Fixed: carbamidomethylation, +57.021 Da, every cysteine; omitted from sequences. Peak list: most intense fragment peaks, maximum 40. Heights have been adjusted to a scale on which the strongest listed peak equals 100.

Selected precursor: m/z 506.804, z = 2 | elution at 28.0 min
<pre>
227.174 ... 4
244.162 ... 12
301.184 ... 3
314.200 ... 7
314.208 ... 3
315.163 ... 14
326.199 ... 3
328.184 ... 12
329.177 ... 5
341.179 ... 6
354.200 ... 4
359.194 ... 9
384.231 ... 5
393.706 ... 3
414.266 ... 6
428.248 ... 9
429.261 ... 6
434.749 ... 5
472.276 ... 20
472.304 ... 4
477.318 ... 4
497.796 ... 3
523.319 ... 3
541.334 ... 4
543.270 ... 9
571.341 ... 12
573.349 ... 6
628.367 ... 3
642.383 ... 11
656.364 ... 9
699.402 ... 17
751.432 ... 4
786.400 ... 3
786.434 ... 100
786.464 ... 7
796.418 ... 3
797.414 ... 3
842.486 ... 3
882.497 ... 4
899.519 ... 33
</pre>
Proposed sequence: ILSGAVIDPK, probability 99%
Modifications: none
Molecular formula: C46H81N11O14
Bond coverage: 8 of 9
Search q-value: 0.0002
Protein match: Electron transfer flavoprotein-ubiquinone oxidoreductase (fzeA, A0A0H3C7Z9)
Position in protein: 56-65
Organism: Caulobacter vibrioides
Termini: one end was not made by the enzyme
Stretches of unproven order: P9-K10
Fragment assignments:
y2: 244.162
y3: 359.194
y4: 472.276
y5: 571.341
y6: 642.383
y7: 699.402
y8: 786.434
y9: 899.519
b2: 227.174
b3: 314.208
b6: 541.334
y3-H2O: 341.179
y9-NH3: 882.497
b6-H2O: 523.319
b8-H2O: 751.432
prec-H2O++: 497.796
internal SGAV: 315.163
internal VID: 328.184

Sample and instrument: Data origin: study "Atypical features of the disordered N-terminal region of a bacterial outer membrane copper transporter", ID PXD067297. The sample was taken from Caulobacter vibrioides NA1000. Experimental condition: strain: NA1000; medium: PYE. The sample was digested using trypsin. The instrument in this experiment was timsTOF Pro.